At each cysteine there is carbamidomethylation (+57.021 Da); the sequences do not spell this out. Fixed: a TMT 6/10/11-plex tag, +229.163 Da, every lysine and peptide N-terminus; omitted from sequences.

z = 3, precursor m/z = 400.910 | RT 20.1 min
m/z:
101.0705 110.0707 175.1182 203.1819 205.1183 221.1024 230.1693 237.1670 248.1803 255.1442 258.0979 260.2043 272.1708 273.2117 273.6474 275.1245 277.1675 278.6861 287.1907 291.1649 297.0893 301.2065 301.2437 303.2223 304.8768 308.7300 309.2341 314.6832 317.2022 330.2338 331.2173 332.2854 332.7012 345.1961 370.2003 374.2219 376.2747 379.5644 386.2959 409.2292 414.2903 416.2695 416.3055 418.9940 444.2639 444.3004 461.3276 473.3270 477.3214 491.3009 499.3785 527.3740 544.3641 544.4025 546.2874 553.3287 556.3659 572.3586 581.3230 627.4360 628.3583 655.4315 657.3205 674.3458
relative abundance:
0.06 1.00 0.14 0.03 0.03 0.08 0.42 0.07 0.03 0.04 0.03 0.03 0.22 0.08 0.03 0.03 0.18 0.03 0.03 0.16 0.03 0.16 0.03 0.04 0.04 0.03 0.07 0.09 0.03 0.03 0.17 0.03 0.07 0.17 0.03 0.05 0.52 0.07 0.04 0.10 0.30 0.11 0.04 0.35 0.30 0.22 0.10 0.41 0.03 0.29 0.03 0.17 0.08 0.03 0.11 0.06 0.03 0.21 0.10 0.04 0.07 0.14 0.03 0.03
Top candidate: ALLQHHPR
Match confidence: 99%
Matched intensity: 41%
Cleavages seen: 7 of 7
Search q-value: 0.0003
Taxon: Felis catus
Measured neutral mass: 1199.708 Da
Annotation: immonium H at 110.0707, whole tag at 230.1693, b2 at 414.2903, y2 at 272.1708, b3 at 527.3740, b1 at 301.2065, y1 at 175.1182, b4 at 655.4315, y4 at 546.2874, y3 at 409.2292, a1 at 273.2117, immonium Q at 101.0705, a2 at 386.2959, y2-NH3 at 255.1442, a4 at 627.4360, y5 at 674.3458, y3^2 at 205.1183, y4^2 at 273.6474, y5-NH3 at 657.3205, a3 at 499.3785

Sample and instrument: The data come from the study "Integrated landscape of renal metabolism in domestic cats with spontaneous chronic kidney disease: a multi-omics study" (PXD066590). The sample derives from Felis catus. Sample details: material: kidney cortex. Protease used: trypsin. Instrument used: Orbitrap Fusion Lumos.